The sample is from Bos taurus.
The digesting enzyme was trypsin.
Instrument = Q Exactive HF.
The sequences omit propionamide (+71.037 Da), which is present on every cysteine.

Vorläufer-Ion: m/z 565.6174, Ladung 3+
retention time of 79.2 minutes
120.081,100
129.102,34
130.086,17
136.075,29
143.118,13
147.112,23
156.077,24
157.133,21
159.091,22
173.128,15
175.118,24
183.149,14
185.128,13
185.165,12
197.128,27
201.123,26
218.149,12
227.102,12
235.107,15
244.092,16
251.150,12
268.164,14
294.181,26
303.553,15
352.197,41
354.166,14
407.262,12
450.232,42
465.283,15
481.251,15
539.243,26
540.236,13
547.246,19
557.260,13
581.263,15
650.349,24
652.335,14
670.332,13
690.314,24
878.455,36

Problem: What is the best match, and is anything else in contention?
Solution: QLEADIM(ox)DINEIFK - high

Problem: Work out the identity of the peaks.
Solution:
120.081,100 immonium F
129.102,34 y1-H2O
130.086,17 y1-NH3
136.075,29 ?
143.118,13 ?
147.112,23 y1
156.077,24 ?
157.133,21 ?
159.091,22 ?
173.128,15 ?
175.118,24 ?
183.149,14 ?
185.128,13 ?
185.165,12 ?
197.128,27 ?
201.123,26 ?
218.149,12 ?
227.102,12 ?
235.107,15 ?
244.092,16 ?
251.150,12 ?
268.164,14 ?
294.181,26 y2
303.553,15 ?
352.197,41 ?
354.166,14 b3-NH3
407.262,12 y3
450.232,42 ?
465.283,15 ?
481.251,15 ?
539.243,26 b5-H2O
540.236,13 b5-NH3
547.246,19 ?
557.260,13 b5
581.263,15 ?
650.349,24 y5
652.335,14 b6-H2O
670.332,13 b6
690.314,24 ?
878.455,36 y7

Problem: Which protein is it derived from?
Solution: Syntaxin-7 (STX7, Q3ZBT5), residues 177 to 190.